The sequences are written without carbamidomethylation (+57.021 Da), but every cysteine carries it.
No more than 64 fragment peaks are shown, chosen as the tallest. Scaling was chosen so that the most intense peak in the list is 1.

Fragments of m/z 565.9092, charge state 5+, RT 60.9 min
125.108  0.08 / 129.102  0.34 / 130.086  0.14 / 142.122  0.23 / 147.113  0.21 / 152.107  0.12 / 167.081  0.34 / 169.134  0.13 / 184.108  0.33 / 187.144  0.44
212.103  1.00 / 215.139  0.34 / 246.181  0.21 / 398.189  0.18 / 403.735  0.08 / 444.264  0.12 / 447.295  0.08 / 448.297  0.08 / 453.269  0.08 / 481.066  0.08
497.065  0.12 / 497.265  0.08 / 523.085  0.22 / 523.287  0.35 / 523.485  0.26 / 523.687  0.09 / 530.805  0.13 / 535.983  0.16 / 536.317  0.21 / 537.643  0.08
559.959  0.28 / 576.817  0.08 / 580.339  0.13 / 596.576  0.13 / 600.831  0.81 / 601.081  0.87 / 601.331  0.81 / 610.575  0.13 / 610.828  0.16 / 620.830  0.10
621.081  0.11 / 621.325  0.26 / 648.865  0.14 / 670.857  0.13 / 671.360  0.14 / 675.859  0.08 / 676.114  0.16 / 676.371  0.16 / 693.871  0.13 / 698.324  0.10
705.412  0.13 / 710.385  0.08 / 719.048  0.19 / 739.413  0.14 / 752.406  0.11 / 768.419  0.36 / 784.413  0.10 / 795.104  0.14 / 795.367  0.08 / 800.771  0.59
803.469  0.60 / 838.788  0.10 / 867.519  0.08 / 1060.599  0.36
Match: LTPNPSGNSSHKPVIHVSLSLREEVK
Chance of being right: 99%
Alternative assignments: none in contention
Modifications: none; Error: -3.5 ppm; Explained intensity: 38%; Bond coverage: 13 of 25; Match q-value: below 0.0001; Protein match: Eukaryotic translation initiation factor 4 gamma 3 isoform X1 (LOC113495640, A0A7E5VPR5); Protein's organism: Trichoplusia ni; Neutral mass: 2824.510 Da; Order taken from the database: L1-T2, G7-H11, P13-V14, S18-E24
Explained peaks:
y1: 147.113
y2: 246.181
y9: 1060.599
y9++: 530.805
y10++: 580.339
y11++: 648.865
y12++: 705.412
y14++: 803.469
y14+++: 535.983
y15++: 867.519
y20+++: 739.413
y21+++: 768.419
y22+++: 800.771
y23+++: 838.788
y24^5: 523.085
b2: 215.139
b5: 523.287
y1-H2O: 129.102
y1-NH3: 130.086
a2: 187.144
y14+++ iso1: 536.317

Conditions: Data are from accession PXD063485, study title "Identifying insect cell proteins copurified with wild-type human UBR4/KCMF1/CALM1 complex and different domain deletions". The sample was taken from Trichoplusia ni. Experimental condition: strain: High Five cells; material: purified recombinant human UBR4/KCMF1/CALM1 complex with copurified insect proteins; extract: HisTrap affinity and size-exclusion purification. Peptides were produced with trypsin as the protease. Fragmentation: HCD; instrument: Orbitrap Exploris 480.